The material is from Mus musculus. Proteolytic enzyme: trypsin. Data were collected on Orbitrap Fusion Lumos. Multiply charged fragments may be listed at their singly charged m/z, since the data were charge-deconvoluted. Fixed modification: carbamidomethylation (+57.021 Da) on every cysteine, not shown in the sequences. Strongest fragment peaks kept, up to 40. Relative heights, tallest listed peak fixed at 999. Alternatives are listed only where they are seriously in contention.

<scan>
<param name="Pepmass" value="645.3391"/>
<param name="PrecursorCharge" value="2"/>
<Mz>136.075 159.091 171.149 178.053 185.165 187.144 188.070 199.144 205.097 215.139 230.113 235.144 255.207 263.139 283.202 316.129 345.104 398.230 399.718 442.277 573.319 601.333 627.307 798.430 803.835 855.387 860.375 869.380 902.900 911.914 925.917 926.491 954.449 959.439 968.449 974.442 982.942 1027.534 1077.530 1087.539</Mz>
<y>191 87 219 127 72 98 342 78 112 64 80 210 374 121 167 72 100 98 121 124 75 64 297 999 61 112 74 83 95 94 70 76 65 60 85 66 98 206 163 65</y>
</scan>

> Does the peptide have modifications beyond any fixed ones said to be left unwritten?
Modifications to report: none.

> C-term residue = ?
Arginine, R.

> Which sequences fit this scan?
VYTQPQMPGLR
Conf.: 99%

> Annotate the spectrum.
442.277: y4
573.319: y5
798.430: y7
399.718: y7++
926.491: y8
1027.534: y9
263.139: b2
235.144: a2
136.075: immonium Y

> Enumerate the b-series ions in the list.
b2.

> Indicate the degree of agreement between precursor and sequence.
The m/z calculates to 645.3372, so the error is +3.0 ppm.

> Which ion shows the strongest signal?
The signal at m/z 798.430 corresponds to y7, namely the last 7 residues (PQMPGLR), charge 1+.

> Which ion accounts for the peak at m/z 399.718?
The annotation at m/z 399.718 is y7++, which stands for the last 7 residues (PQMPGLR), charge 2+.